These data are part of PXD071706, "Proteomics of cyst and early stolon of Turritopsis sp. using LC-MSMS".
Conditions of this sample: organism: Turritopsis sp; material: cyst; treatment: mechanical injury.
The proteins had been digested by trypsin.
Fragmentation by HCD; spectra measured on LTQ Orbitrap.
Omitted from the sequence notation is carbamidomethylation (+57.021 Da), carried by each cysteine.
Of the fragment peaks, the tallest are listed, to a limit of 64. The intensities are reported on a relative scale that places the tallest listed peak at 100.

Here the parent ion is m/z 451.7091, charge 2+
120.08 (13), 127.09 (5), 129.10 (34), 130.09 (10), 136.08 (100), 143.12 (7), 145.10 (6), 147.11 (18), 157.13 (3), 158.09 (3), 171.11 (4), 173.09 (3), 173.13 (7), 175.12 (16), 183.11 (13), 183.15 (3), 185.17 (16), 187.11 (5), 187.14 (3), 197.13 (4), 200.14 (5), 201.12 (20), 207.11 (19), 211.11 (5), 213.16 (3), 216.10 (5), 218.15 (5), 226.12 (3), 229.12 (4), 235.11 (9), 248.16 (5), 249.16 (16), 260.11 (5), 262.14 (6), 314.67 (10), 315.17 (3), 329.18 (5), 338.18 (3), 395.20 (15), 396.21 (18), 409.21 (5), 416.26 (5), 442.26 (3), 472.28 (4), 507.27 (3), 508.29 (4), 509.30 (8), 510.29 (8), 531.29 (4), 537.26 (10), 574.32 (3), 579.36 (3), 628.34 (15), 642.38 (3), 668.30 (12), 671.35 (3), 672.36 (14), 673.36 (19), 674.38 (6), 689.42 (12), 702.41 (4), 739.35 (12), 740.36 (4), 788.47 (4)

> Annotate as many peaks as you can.
147.11 (y1), 262.14 (y2), 409.21 (y3), 537.26 (y5), 668.30 (y6), 739.35 (y7), 235.11 (b2), 129.10 (y1-H2O), 130.09 (y1-NH3), 207.11 (a2), 260.11 (AMG internal), 120.08 (imm. F), 136.08 (imm. Y)

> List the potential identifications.
YAMGAFDK
Match probability: 99%

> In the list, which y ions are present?
y1, y2, y3, y5, y6 and y7.

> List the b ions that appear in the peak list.
b2.